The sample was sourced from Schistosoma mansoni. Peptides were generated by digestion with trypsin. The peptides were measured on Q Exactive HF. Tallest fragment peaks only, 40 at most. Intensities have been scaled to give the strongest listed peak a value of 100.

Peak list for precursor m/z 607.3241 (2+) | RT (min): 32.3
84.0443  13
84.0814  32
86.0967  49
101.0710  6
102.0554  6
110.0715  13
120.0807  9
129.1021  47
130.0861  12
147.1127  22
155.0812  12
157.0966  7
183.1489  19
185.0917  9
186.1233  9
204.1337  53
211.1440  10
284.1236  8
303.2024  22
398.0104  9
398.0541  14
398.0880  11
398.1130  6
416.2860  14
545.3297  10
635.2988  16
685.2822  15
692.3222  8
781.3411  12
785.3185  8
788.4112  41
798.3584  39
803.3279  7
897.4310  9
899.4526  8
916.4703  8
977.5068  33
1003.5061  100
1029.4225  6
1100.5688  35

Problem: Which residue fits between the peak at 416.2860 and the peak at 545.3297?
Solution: Gap 129.0437: glutamate (E), residue mass 129.0426.

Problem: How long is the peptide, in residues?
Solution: The peptide has 11 residues.

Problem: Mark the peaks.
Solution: [(147.1127, "y1"), (204.1337, "y2"), (303.2024, "y3"), (416.2860, "y4"), (545.3297, "y5"), (788.4112, "y7"), (916.4703, "y8"), (1003.5061, "y9"), (1100.5688, "y10"), (211.1440, "b2"), (798.3584, "b7"), (129.1021, "y1-18"), (130.0861, "y1-17"), (186.1233, "y2-18"), (899.4526, "y8-17"), (781.3411, "b7-17"), (183.1489, "a2"), (157.0966, "int VG"), (185.0917, "int PS"), (685.2822, "int PSQNEE"), (84.0443, "imm E-18"), (84.0814, "imm K-17"), (86.0967, "imm L/I"), (101.0710, "imm Q"), (102.0554, "imm E")]

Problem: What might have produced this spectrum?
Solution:
- LPSQNEEIVGK (almost certain, 99%)